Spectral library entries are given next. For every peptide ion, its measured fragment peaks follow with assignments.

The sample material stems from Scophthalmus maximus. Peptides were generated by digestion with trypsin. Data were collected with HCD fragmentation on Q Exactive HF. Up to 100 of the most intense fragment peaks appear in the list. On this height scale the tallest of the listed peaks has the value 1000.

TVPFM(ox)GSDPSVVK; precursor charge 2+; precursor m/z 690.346
110.071[28]
120.081[45] = imm(F)
129.066[15]
129.102[128] = y1-H2O+
130.086[34] = y1-NH3+
136.076[16]
147.113[94] = y1+
166.061[21]
173.128[254] = a2+
175.119[14]
185.165[43]
200.103[15]
201.123[77] = b2+
213.160[28]
217.133[180] = int PF-CO
230.129[13]
231.111[39]
245.128[138] = int PF
246.181[75] = y2+
248.139[39]
257.135[22]
258.150[18]
259.108[15]
268.108[29]
272.172[26]
275.172[24]
285.134[132]
295.111[19] = int FM(ox)
302.097[27]
325.187[15]
328.162[21]
373.220[43]
383.229[13] = int PSVV
392.164[87] = int PFM(ox)
398.217[52]
407.123[14] = int M(ox)GSD
431.160[14]
458.695[15]
468.227[23] = y9++
471.293[55]
489.257[17]
529.334[359] = y5+
541.764[74] = y10++
558.291[138] = y11-CH4SO++
570.765[16]
581.284[25] = y11-H2O++
587.244[26]
587.353[56]
590.289[1000] = y11++
617.322[41]
633.227[18]
644.361[20] = y6+
651.244[233] = int PFM(ox)GSD
673.326[14]
680.831[181]
686.420[25]
687.350[28]
704.326[16]
731.390[17] = y7+
747.349[15]
765.846[24]
766.364[18]
777.848[13]
788.414[178] = y8+
793.438[15]
801.444[37]
802.451[49]
803.445[17]
815.388[18]
817.320[21]
820.421[23]
823.506[23]
835.323[25]
871.452[76] = y9-CH4SO+
877.409[14]
882.420[13]
895.424[16]
910.402[37]
916.378[21]
934.400[47]
935.449[220] = y9+
970.550[18]
983.486[62]
987.511[17]
988.512[39]
1018.515[28] = y10-CH4SO+
1019.503[15]
1033.461[30]
1082.522[72] = y10+
1095.535[20]
1096.565[99]
1097.549[19]
1102.535[26]
1103.540[90]
1106.528[16]
1115.576[60] = y11-CH4SO+
1140.523[58]
1166.570[36]
1179.573[140] = y11+
1250.595[17]
Probability: 99%

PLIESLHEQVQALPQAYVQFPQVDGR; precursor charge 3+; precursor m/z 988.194
115.086[52]
120.081[81] = imm(F)
129.102[53]
136.076[107] = imm(Y)
147.113[33]
159.092[38]
162.093[57]
167.198[38]
175.119[64] = y1+
183.149[93] = a2+
198.124[37] = int PQ-CO
200.103[43] = int QA
211.145[102] = b2+
225.973[48]
226.119[395] = int PQ
228.135[48] = int QV
232.140[192] = y2+
297.156[427] = int PQA
324.229[43] = b3+
336.176[35] = y6++
347.167[87] = y3+
432.226[94]
446.237[44] = y4+
453.269[47] = b4+
460.219[196] = int PQAY
510.279[45]
524.277[148] = b9++
531.295[34]
559.288[131] = int PQAYV
559.808[34]
573.809[138] = b10++
582.320[102]
609.327[35]
616.819[52]
623.845[121]
629.336[50]
637.840[695] = b11++
637.973[33]
659.365[40]
664.350[51] = b12-H2O++
664.853[67] = b12-H2O++ iso1
671.346[732] = y6+
673.359[848] = b12++
687.348[125] = int PQAYVQ
704.361[40] = y12++
711.306[39]
715.904[53]
729.905[39] = b13++
730.411[57] = b13++ iso1
735.372[37]
735.870[44]
744.366[63] = y13-NH3++
744.873[67] = y13-NH3++ iso1
752.881[714] = y13++
790.447[55] = b7+
806.419[58]
809.424[41] = y14++
818.416[439] = y7+
834.420[106]
835.412[70]
842.452[51] = b15++
842.961[60] = b15++ iso1
877.977[113] = b16++
878.476[147] = b16++ iso1
893.452[43]
894.472[38]
919.485[113] = b8+
928.464[40] = y8-H2O+
929.452[108] = y8-NH3+
946.474[510] = y8+
951.464[63]
955.982[37]
979.476[36]
982.183[36] = precursor-H2O+++
982.483[77]
1006.515[35]
1045.541[370] = y9+
1047.547[215] = b9+
1055.540[40]
1064.549[33] = b19-NH3++
1065.536[36]
1129.603[36]
1135.577[66]
1139.127[36]
1146.614[295] = b10+
1148.638[55]
1177.546[34]
1208.605[379] = y10+
1248.676[37]
1274.671[188] = b11+
1279.636[288] = y11+
1345.714[375] = b12+
1407.716[78]
1430.819[53]
1431.792[40]
1441.768[42] = b13-NH3+
1458.796[1000] = b13+
1487.745[34]
1504.755[920] = y13+
1617.855[38]
Probability: 90%

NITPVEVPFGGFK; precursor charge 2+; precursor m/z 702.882
110.071[167]
116.053[45]
119.621[47]
120.081[247] = imm(F)
129.066[49]
129.102[182] = y1-H2O+
130.065[53]
130.086[84] = y1-NH3+
133.043[55]
136.076[227]
143.119[61]
147.113[164] = y1+
159.092[132]
169.134[94] = int PV-CO
171.113[59] = int TP-CO
173.129[75]
175.119[116]
181.098[42] = int TP-H2O
183.112[63]
185.111[86]
185.129[46]
187.144[59] = int IT-CO
197.129[115] = int PV
199.108[53] = int TP
199.180[186]
200.139[762] = a2+
200.163[56]
201.124[85]
203.103[87]
204.136[49]
211.109[55] = b2-NH3+
211.146[42]
213.107[59]
215.139[80] = int IT
217.135[93] = int PF-CO
225.977[73]
227.176[99]
228.134[498] = b2+
240.099[113]
241.101[403]
243.135[49]
245.128[42] = int PF
248.160[77]
257.124[76]
270.148[59]
305.182[41]
311.173[69] = b3-H2O+
312.156[94] = b3-NH3+
326.173[89] = int PVE
329.181[280] = b3+
339.169[43]
340.169[423]
361.245[46]
375.167[52]
392.212[48]
422.203[77]
425.245[83]
427.222[43] = int TPVE
453.252[314]
526.280[54]
538.792[340] = y10++
555.284[73] = y5+
566.339[105]
580.308[47] = y11-H2O++
581.327[85]
589.313[200] = y11++
652.345[687] = y6+
685.355[57]
686.386[41]
693.357[54]
694.401[442]
740.358[289]
751.419[185] = y7+
752.409[68]
764.377[44]
807.491[48]
839.426[380]
846.459[57]
847.435[56]
878.536[115]
880.461[296] = y8+
885.452[53]
886.443[87]
893.438[63]
917.504[50]
918.451[43]
949.582[77]
950.441[92]
952.515[233]
979.520[116] = y9+
988.531[47]
1050.612[231]
1063.516[46]
1065.593[218]
1076.578[1000] = y10+
1128.644[51]
1149.677[88]
1159.435[71]
1164.654[47]
1177.629[397] = y11+
Probability: 99%